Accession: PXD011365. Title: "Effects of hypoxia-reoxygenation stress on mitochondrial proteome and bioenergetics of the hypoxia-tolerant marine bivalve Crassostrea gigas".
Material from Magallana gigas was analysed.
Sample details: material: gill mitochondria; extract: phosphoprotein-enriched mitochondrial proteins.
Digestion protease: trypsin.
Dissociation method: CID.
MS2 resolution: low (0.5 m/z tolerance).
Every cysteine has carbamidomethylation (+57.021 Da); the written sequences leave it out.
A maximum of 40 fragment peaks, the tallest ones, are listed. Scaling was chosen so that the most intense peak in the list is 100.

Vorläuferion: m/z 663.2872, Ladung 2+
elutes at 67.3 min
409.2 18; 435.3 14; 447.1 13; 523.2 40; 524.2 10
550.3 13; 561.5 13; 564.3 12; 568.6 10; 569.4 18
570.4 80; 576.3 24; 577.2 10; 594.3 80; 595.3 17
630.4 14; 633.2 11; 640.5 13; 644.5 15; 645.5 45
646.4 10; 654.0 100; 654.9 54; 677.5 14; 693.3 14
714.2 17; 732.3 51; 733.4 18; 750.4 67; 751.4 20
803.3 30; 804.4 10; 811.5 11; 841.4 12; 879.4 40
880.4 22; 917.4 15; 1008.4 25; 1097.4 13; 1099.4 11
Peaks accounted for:
409.2 y3
523.2 y4
594.3 y5
693.3 y6
750.4 y7
879.4 y8
1008.4 y9
570.4 y10 2+
447.1 b4
633.2 b6
732.3 b7
803.3 b8
917.4 b9
714.2 b7-H2O
576.3 y5-H2O or b5
654.0 precursor-H2O 2+
524.2 y4 13C
595.3 y5 13C
751.4 y7 13C
804.4 b8 13C
880.4 y8 13C
Suggested sequence: GEMEEGVANFDK
Conf.: very high
Chemical formula: C55H84N14O22S
Monoisotopic mass: 1324.5605 Da
Explained intensity: 69%
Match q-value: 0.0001
From protein: Complement component 1 Q subcomponent-binding protein, mitochondrial (A0A8W8KW40)
Residues: 91-102
Residues the ladder does not order: G1-E2, F10-K12